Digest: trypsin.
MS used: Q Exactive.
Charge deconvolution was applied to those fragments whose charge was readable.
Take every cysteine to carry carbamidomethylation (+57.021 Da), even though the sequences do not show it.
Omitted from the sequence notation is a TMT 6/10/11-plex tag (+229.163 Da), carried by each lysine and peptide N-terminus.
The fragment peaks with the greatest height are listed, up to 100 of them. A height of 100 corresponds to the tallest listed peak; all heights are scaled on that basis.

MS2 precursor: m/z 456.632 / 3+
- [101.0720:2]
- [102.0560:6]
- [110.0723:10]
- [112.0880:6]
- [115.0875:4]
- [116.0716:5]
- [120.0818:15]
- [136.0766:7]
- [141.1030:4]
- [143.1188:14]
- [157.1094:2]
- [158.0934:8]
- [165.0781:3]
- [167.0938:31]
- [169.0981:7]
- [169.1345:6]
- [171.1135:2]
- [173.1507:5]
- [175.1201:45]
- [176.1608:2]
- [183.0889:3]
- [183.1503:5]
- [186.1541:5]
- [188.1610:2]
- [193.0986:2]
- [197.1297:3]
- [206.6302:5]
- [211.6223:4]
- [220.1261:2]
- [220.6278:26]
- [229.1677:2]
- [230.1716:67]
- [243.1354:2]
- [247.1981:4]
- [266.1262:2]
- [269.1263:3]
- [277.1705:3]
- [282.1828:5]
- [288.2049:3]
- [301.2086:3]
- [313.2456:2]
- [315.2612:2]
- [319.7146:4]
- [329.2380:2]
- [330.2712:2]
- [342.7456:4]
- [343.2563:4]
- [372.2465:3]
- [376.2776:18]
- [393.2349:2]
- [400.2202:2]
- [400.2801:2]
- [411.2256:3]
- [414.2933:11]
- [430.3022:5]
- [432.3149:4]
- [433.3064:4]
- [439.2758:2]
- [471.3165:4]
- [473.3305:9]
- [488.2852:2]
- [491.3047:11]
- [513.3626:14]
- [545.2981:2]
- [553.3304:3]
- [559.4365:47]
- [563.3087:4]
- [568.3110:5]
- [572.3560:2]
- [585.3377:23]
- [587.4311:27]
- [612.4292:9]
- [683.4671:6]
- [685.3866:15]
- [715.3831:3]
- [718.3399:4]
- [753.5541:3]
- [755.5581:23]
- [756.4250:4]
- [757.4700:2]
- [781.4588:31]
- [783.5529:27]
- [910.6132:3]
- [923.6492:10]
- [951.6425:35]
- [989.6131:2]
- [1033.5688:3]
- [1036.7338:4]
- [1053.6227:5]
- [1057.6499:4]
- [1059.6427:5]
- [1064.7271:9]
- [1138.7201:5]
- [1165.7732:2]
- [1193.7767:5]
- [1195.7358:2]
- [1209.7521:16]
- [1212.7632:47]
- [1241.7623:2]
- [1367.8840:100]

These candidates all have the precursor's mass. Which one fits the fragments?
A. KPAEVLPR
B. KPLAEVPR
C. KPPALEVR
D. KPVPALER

KPVPALER (D).

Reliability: 99%
Fragment annotation:
mz,ion
1367.8840,p
230.1716,intact tag
559.4365,a1
175.1201,y1
951.6425,b5
781.4588,y7
783.5529,b3
587.4311,b1
755.5581,a3
585.3377,y5
923.6492,a5
1064.7271,b6
158.0934,y1-NH3
112.0880,immonium R-NH3
102.0560,immonium E
1193.7767,b7
568.3110,y5-NH3
282.1828,int(PAL)
1036.7338,a6
342.7456,b2²⁺
411.2256,int(PALE)
488.2852,y4
157.1094,y1-H2O
400.2202,y3-NH3
1165.7732,a7